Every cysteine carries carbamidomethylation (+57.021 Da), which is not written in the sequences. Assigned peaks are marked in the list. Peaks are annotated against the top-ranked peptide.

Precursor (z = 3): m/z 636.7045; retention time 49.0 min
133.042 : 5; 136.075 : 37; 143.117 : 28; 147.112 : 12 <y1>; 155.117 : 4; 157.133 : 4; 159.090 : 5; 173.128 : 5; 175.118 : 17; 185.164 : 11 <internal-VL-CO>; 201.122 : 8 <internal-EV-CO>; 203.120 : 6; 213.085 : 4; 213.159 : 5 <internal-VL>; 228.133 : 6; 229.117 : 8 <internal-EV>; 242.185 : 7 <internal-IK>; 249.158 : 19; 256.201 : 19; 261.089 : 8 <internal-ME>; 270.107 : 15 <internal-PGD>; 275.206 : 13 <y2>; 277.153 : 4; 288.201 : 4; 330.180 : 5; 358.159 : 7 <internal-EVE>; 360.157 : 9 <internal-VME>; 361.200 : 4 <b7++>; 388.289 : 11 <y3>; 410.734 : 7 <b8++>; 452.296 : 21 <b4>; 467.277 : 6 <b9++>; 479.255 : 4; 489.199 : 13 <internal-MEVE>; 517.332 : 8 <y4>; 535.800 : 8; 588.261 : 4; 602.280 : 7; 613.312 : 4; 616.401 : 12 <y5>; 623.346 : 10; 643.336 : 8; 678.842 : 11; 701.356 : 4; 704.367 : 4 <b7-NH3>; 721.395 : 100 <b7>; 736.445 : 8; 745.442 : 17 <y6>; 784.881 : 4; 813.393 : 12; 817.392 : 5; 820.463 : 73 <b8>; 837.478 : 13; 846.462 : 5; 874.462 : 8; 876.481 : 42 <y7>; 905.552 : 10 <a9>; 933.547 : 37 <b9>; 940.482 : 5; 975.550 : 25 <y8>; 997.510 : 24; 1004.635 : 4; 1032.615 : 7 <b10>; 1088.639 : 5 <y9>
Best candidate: RPVVPGDVLVMEVEIKK
ID confidence: high, 99%
Alternative assignments: n/a
Modified residues: none | Elemental formula: C86H150N22O24S | Mass error: +0.1 ppm | Matched intensity: 61% | Bond coverage: 11 of 16 | From protein: 3-hydroxyacyl-[acyl-carrier-protein] dehydratase (PTTT1_LOCUS49692, A0A8J9SHF7) | Species: Phaeodactylum tricornutum

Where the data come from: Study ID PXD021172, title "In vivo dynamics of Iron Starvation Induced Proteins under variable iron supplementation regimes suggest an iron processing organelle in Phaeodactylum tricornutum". The sample was taken from Phaeodactylum tricornutum. Recorded for this sample: material: cells. The peptides result from digestion with trypsin. Instrument of acquisition: Q Exactive Plus.